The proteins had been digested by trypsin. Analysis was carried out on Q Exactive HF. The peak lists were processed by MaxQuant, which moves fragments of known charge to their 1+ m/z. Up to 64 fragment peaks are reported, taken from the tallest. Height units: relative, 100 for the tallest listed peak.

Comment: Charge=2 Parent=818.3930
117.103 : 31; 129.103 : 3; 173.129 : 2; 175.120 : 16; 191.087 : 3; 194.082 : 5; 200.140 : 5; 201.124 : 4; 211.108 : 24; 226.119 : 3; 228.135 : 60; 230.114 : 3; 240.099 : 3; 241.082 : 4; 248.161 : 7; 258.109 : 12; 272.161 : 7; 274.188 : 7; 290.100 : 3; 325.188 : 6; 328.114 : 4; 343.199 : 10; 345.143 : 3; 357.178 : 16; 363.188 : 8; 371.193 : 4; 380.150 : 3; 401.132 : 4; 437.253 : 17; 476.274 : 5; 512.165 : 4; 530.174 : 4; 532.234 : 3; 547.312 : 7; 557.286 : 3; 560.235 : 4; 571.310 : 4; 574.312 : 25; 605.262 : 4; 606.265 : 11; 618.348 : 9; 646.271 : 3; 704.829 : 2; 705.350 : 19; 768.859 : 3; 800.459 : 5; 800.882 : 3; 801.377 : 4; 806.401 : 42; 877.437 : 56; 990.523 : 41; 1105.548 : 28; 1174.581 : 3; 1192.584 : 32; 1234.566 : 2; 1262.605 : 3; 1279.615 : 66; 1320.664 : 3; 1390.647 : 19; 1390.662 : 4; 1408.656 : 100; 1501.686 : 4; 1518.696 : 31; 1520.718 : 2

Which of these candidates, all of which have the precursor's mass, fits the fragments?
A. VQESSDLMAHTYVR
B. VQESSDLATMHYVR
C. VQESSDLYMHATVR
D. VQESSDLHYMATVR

The answer is VQESSDLATMHYVR, option B. Tally of matched b and y ions: 14 for A, 17 for B, 13 for C and 13 for D.

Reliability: confident
Peak labels: 175.120 -> y1, 200.140 -> a2, 211.108 -> b2-NH3, 228.135 -> b2, 230.114 -> int. QE-CO, 240.099 -> int. QE-H2O, 258.109 -> int. QE, 274.188 -> y2, 290.100 -> int. SSD, 345.143 -> int. QES, 357.178 -> b3, 437.253 -> y3, 557.286 -> y4-NH3, 574.312 -> y4, 646.271 -> b6, 704.829 -> y12++, 705.350 -> y5, 768.859 -> y13++, 806.401 -> y6, 877.437 -> y7, 990.523 -> y8, 1105.548 -> y9, 1174.581 -> y10-H2O, 1192.584 -> y10, 1279.615 -> y11, 1390.647 -> y12-H2O, 1408.656 -> y12, 1518.696 -> y13-H2O